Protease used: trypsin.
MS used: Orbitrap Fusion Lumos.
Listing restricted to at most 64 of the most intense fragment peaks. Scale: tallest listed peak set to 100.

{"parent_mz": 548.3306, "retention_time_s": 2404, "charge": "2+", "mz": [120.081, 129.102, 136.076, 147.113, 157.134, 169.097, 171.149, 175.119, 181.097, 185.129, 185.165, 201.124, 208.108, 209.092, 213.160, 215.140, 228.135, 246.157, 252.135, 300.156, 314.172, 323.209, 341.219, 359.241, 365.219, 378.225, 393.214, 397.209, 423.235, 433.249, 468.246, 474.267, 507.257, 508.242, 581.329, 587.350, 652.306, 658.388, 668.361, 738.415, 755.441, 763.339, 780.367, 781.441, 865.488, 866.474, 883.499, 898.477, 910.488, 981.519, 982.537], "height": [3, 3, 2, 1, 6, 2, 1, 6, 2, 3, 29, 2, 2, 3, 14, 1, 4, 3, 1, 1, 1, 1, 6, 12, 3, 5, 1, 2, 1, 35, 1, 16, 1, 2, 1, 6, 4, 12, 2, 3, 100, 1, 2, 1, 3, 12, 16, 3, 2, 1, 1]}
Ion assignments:
175.119,y1 +R
246.157,y2 +A
359.241,y3 +L
474.267,y4 +D
587.350,y5 +I
658.388,y6 +A
755.441,y7 +P
378.225,y7²⁺
883.499,y8 +Q
213.160,b2 +LV
341.219,b3 +Q
738.415,y7-NH3
865.488,y8-H2O
866.474,y8-NH3
433.249,y8-H2O²⁺
323.209,b3-H2O
185.165,a2
157.134,int. AI-CO
169.097,int. PA
185.129,int. AI
228.135,int. VQ
300.156,int. AID
397.209,int. PAID
581.329,int. PAIDLA
Peptide candidates:
1. LVQPAIDLAR, probability 99%
Formula: C49H86N14O14 | Error: +1.7 ppm | Bond coverage: 8 of 9 | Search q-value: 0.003 | Observed mass: 1094.647 Da | Specificity: one end was not made by the enzyme | Stretches of unproven order: L1-V2